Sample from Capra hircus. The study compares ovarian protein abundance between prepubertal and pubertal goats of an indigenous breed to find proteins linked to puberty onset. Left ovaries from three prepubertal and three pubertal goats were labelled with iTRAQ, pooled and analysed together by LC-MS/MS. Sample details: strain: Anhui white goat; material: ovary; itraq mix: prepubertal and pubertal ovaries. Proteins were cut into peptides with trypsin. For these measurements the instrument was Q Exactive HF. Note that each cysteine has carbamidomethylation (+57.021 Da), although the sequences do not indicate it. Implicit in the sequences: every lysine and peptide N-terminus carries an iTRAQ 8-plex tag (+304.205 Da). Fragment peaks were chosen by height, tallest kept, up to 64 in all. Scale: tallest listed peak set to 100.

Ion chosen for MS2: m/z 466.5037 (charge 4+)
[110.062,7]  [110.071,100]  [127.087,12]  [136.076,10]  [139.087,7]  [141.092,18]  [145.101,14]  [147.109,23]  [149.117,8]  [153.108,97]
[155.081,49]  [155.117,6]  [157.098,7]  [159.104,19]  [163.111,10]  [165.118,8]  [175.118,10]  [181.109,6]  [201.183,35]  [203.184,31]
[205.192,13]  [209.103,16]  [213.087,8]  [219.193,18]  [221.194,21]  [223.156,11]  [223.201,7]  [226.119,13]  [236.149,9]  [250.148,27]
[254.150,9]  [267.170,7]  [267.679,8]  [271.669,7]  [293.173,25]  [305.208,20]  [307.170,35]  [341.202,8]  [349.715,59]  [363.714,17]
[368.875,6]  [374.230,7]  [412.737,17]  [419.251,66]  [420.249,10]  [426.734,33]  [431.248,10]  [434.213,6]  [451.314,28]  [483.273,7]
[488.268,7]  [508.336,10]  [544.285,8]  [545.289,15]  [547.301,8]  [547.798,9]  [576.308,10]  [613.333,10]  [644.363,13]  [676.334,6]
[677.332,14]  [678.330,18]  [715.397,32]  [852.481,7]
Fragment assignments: y1+ at 451.314; b1+ at 419.251; b3+ at 644.363; b4+ at 715.397; b5++ at 426.734; b6++ at 483.273; b7++ at 547.798; b8++ at 576.308; int(PQAH) at 434.213; int(PQAHIE) at 676.334; imm H at 110.071; cleaved tag at 305.208
Proposed sequence: NPQAHIEGNM(ox)K, probability 99%
Chemical formula: C65[13C]14H131N23[15N]2O24S | Intensity explained: 28% | Cleavages seen: 8 of 10 | Neutral mass: 1861.986 Da | Order taken from the database: P2-Q3, N9-M10